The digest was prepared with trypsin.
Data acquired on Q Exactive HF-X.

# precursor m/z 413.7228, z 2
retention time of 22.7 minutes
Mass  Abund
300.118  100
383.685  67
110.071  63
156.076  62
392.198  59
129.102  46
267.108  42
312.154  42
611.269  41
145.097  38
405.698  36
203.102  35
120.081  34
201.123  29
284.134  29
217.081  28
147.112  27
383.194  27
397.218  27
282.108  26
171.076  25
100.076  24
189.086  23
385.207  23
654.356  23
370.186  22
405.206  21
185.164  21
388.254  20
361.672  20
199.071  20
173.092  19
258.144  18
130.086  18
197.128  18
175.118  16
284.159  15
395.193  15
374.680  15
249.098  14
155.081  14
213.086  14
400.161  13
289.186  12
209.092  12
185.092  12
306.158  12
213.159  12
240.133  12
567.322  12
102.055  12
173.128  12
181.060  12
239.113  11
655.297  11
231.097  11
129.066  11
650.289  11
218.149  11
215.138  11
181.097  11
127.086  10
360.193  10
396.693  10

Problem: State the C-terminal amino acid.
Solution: H (histidine).

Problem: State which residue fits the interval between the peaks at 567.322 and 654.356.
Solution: A residue mass of 87.032, that of serine (S), matches the observed gap of 87.034.

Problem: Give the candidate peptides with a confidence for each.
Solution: ATSGLLGAH
Est. probability: 98%

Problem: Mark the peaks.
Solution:
m/z 110.071: imm. H
m/z 156.076: y1
m/z 145.097: a2
m/z 284.134: y3
m/z 397.218: y4
m/z 654.356: y7
m/z 405.206: prec-NH3++
m/z 173.092: b2
m/z 258.144: int(SGL)
m/z 155.081: b2-H2O
m/z 240.133: int(SGL-H2O)
m/z 567.322: y6

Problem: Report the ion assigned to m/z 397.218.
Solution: For m/z 397.218, the assignment is y4: the last 4 residues (LGAH), charge 1+.